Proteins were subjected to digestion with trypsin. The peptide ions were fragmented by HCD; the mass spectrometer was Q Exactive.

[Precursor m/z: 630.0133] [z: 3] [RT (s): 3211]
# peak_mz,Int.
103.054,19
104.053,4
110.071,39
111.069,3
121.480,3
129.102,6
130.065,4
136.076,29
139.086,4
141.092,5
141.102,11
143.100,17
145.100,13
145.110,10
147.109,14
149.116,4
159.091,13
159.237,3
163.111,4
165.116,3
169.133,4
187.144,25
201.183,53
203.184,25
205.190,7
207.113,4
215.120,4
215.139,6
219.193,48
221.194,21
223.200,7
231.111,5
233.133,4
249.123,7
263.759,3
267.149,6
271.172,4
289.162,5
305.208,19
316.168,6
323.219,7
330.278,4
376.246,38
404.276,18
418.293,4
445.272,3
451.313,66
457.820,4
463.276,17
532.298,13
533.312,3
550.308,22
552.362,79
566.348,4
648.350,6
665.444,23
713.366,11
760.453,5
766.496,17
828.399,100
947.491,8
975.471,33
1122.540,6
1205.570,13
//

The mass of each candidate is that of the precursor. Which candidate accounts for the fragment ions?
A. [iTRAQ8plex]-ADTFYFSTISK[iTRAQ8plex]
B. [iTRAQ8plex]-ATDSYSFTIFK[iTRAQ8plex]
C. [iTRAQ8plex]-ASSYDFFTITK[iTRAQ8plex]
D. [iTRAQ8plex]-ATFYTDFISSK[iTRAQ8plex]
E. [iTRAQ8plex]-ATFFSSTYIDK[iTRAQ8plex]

Candidate C, [iTRAQ8plex]-ASSYDFFTITK[iTRAQ8plex].

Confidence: 99%
Peak assignments: 451.313 -> y1, 552.362 -> y2, 665.444 -> y3, 766.496 -> y4, 376.246 -> b1, 463.276 -> b2, 550.308 -> b3, 713.366 -> b4, 828.399 -> b5, 975.471 -> b6, 1122.540 -> b7, 445.272 -> b2-H2O, 532.298 -> b3-H2O, 1205.570 -> b8-H2O, 187.144 -> int. TI-CO, 215.139 -> int. TI, 231.111 -> int. FT-H2O, 249.123 -> int. FT, 136.076 -> imm. Y, 305.208 -> cleaved tag